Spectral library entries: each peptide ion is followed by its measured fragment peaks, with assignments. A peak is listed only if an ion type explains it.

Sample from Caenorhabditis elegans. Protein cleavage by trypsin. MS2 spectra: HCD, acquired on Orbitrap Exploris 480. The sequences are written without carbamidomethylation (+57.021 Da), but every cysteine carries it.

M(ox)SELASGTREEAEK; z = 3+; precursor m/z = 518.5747
```text
129.102,23 (y1-H2O)
130.086,15 (y1-NH3)
147.112,30 (y1)
171.076,15 (b2-CH4SO)
199.071,9 (SE-H2O internal)
207.080,11 (a2)
217.082,5 (SE internal)
235.074,20 (b2)
258.143,5 (y2-H2O)
276.154,7 (y2)
300.118,7 (b3-CH4SO)
346.107,4 (b3-H2O)
347.191,7 (y3)
364.113,6 (b3)
460.226,13 (y8^2+)
497.239,19 (precursor-CH4SO^3+)
503.742,33 (y9^2+)
512.568,9 (precursor-H2O^3+)
512.900,19 (precursor-NH3^3+)
530.253,4 (y10-H2O^2+)
539.259,100 (y10^2+)
586.794,4 (y11-H2O^2+)
595.802,55 (y11^2+)
651.321,12 (y12-H2O^2+)
660.322,28 (y12^2+)
694.839,7 (y13-H2O^2+)
703.838,28 (y13^2+)
919.438,6 (y8)
1006.479,9 (y9)
1077.516,10 (y10)
```
Estimated probability: 99%

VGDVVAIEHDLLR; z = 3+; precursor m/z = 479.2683
```text
129.103,46 (a2)
272.124,100 (b3)
483.769,54 (y8^2+)
533.297,49 (y9^2+)
653.366,49 (y5)
668.855,62 (y12^2+)
782.410,99 (y6)
895.499,78 (y7)
966.532,86 (y8)
```
Estimated probability: 99%

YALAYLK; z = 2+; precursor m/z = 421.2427
```text
129.102,5 (y1-H2O)
130.086,5 (y1-NH3)
136.075,100 (Imm-Y)
147.112,8 (y1)
157.133,5 (AL-CO internal)
185.128,4 (AL internal)
207.112,28 (a2)
235.106,15 (b2)
256.164,3 (ALA internal)
260.196,8 (y2)
348.191,9 (b3)
391.230,3 (a4)
419.227,3 (b4)
423.259,8 (y3)
494.294,8 (y4)
607.374,21 (y5)
678.411,19 (y6)
```
Estimated probability: 99%